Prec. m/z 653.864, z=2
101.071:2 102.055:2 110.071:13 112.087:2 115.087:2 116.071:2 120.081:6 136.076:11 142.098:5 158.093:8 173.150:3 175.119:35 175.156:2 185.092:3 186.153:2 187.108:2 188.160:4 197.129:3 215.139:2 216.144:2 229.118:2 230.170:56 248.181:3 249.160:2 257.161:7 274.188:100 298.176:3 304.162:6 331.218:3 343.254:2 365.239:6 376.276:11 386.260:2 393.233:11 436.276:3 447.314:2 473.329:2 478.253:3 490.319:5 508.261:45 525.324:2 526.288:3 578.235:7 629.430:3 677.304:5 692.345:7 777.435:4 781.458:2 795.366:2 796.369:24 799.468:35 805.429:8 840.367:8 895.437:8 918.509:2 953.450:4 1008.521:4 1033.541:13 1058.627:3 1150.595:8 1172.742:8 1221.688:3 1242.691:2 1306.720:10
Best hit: (tmt)-YDPSLLDVR
Probability: 99%
Molecular formula: C56[13C]4H96N13[15N]O18; Matched intensity: 66%; Bond coverage: 7 of 8; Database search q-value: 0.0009; Source protein: Carbonic anhydrase-related protein (CA8, P35219); Residues: 61-69; Organism: Homo sapiens; Neutral mass: 1305.713 Da; Stretches of unproven order: P3-S4
Explained peaks:
112.087 → R-NH3 immonium
136.076 → Y immonium
158.093 → y1-NH3+
175.119 → y1+
185.092 → int. PS
229.118 → int. LD
230.170 → intact tag
257.161 → y2-NH3+
274.188 → y2+
298.176 → int. PSL
365.239 → a1+
393.233 → b1+
508.261 → b2+
526.288 → int. PSLLD
692.345 → b4+
777.435 → a5+
781.458 → y7-H2O+
799.468 → y7+
805.429 → b5+
918.509 → b6+
1033.541 → b7+
1306.720 → precursor+

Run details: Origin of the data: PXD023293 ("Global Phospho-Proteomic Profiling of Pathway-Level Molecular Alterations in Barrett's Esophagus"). The sample comes from Homo sapiens. Recorded for this sample: material: esophageal biopsy; multiplexed: Barrett's esophagus, paired adjacent normal and non-Barrett's control biopsies. The protease here was trypsin. Acquisition was done on Q Exactive HF-X. Peaks come from MaxQuant's processed lists, in which most multiply charged fragments are given as 1+.